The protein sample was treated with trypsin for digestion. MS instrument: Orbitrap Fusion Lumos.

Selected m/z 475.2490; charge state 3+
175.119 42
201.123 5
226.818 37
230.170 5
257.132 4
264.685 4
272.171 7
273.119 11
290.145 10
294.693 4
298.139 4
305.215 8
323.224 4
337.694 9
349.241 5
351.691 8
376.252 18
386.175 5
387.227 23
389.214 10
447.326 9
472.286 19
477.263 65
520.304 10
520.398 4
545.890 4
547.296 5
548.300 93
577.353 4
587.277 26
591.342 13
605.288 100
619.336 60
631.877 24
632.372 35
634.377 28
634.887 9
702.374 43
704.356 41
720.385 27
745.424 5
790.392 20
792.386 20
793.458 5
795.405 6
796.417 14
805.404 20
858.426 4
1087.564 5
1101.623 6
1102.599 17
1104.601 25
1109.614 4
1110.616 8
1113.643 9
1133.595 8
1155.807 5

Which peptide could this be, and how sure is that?
#1 (+304.21)-GDAATVESVDR, probability 99%

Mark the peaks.
605.288 (y5), 548.300 (b3), 477.263 (b2), 619.336 (b4), 702.374 (b5-H2O), 175.119 (y1), 704.356 (y6), 720.385 (b5), 587.277 (y5-H2O), 805.404 (y7), 591.342 (a4), 273.119 (y2-NH3), 290.145 (y2), 389.214 (y3), 520.304 (a3), 305.215 (intact tag), 201.123 (internal-TV), 858.426 (y8-H2O)

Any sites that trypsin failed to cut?
No missed cleavages.

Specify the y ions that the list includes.
y1, y2, y3, y5, y6 and y7.

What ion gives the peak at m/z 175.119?
m/z: 175.119 | Ion: y1 | Description: the last residue (R), charge 1+

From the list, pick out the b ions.
b2, b3, b4 and b5.